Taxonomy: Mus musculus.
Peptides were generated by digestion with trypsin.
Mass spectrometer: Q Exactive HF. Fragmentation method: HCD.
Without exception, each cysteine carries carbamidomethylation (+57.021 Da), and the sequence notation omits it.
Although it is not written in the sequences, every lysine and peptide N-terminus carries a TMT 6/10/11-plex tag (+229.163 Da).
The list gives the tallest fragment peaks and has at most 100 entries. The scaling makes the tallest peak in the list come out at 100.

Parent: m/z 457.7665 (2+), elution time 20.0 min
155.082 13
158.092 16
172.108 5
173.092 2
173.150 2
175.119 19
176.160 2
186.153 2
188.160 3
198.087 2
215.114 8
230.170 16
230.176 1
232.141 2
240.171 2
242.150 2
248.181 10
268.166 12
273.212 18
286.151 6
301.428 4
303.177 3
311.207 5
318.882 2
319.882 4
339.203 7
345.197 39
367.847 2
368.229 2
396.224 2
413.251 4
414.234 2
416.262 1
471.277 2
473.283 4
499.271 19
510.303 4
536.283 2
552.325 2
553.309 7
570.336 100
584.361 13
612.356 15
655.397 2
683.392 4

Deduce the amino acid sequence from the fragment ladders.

Precursor m/z = 457.7665, charge = 2+, neutral mass = 913.518 Da.

y-ion ladder, read starting at the C-terminus, from H2O plus a proton (19.018):
y1 175.119: +156.101 = R
y2 232.141: +57.022 = G
y3 303.177: +71.036 = A
y4 416.262: +113.085 = L/I
y5 473.283: +57.021 = G
y6 570.336: +97.053 = P
Last y ion to whole peptide (MH+): 344.19 = D with the terminal +229.16

b-ion ladder, read starting at the N-terminus, from a single proton (1.007):
b1 345.197: +344.190 = D with the terminal +229.16
b3 499.271: +154.074 = a gap, perhaps G + P
b4 612.356: +113.085 = L/I
b5 683.392: +71.036 = A
Whole peptide (MH+, less water) minus the last b ion: 213.12 = a gap, perhaps G + R, or N + V

Match = DPGLAGR, mass (calc.) = 913.518 Da. The steps do not tell L from I, so the letters chosen there are not shown by the ladders.

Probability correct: 99%
Peak assignments: 175.119 -> y1 | 232.141 -> y2 | 303.177 -> y3 | 416.262 -> y4 | 473.283 -> y5 | 570.336 -> y6 | 345.197 -> b1 | 499.271 -> b3 | 612.356 -> b4 | 683.392 -> b5 | 158.092 -> y1-NH3 | 215.114 -> y2-NH3 | 286.151 -> y3-NH3 | 553.309 -> y6-NH3 | 471.277 -> a3 | 584.361 -> a4 | 655.397 -> a5 | 155.082 -> int(PG) | 242.150 -> int(GLA) | 268.166 -> int(PGL) | 339.203 -> int(PGLA) | 396.224 -> int(PGLAG) | 230.170 -> cleaved tag